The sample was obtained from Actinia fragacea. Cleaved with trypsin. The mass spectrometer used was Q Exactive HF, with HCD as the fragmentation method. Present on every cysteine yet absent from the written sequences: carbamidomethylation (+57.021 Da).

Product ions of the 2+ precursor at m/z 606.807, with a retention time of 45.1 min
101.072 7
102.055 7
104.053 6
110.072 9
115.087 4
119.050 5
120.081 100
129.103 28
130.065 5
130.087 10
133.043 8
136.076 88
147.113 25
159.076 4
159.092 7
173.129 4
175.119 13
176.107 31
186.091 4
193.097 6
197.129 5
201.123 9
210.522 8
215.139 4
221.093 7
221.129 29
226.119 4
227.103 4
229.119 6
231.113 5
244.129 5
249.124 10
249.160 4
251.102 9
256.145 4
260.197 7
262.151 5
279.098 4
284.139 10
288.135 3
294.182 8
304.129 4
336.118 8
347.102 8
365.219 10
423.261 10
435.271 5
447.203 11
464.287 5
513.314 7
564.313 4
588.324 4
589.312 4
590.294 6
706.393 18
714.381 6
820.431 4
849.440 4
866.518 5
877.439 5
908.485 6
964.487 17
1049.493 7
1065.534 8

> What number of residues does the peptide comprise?
10 amino acid residues.

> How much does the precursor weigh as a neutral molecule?
The calculation (m/z − 1.00728) × 2 returns 1211.599 Da.

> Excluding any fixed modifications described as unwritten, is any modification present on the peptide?
The answer is no.

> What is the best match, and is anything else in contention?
{"FTGSNPWYIK": "confident"}

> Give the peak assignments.
120.081 immonium F, 129.103 y1-H2O, 130.087 y1-NH3, 136.076 immonium Y, 147.113 y1, 159.076 TG internal, 159.092 immonium W, 221.129 a2, 231.113 b2-H2O, 249.124 b2, 256.145 PW-CO internal, 260.197 y2, 284.139 PW internal, 288.135 b3-H2O, 423.261 y3, 447.203 PWY internal, 706.393 y5, 820.431 y6, 964.487 y8, 1065.534 y9

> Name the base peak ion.
At m/z 120.081: immonium F, corresponding to the immonium ion of phenylalanine.

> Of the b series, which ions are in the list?
b2.